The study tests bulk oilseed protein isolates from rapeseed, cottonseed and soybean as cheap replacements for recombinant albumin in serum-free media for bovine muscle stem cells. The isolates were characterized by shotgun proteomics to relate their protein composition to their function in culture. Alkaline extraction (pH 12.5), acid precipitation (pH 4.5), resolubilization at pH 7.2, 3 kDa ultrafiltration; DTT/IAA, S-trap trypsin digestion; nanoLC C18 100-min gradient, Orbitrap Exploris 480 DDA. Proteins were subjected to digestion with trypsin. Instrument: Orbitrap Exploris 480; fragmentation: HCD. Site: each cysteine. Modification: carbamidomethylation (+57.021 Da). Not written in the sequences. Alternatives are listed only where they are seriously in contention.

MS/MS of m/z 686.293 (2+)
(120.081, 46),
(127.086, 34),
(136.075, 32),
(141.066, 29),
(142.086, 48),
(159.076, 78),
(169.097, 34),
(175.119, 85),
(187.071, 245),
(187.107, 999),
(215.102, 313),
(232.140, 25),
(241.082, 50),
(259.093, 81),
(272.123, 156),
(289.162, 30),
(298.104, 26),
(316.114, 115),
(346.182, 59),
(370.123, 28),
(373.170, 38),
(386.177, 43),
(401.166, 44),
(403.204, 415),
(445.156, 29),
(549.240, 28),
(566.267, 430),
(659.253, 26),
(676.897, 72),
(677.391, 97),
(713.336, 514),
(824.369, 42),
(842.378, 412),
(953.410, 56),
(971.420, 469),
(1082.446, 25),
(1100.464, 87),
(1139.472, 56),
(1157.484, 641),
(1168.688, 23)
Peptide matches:
  DVGEEEFYGGGGR - 0.99
Monoisotopic mass: 1370.5739 Da; Observed mass: 1370.571 Da
Marked peaks:
- imm F, 120.08
- imm Y, 136.08
- internal GE-CO, 159.08
- y1, 175.12
- internal GE, 187.07
- a2, 187.11
- b2, 215.10
- y2, 232.14
- internal EE-H2O, 241.08
- internal EE, 259.09
- b3, 272.12
- y3, 289.16
- internal GEE-H2O, 298.10
- internal GEE, 316.11
- y4, 346.18
- a4, 373.17
- y5-NH3, 386.18
- b4, 401.17
- y5, 403.20
- internal GEEE, 445.16
- y6-NH3, 549.24
- y6, 566.27
- b6, 659.25
- y7, 713.34
- y8-H2O, 824.37
- y8, 842.38
- y9-H2O, 953.41
- y9, 971.42
- y10-H2O, 1082.45
- y10, 1100.46
- y11-H2O, 1139.47
- y11, 1157.48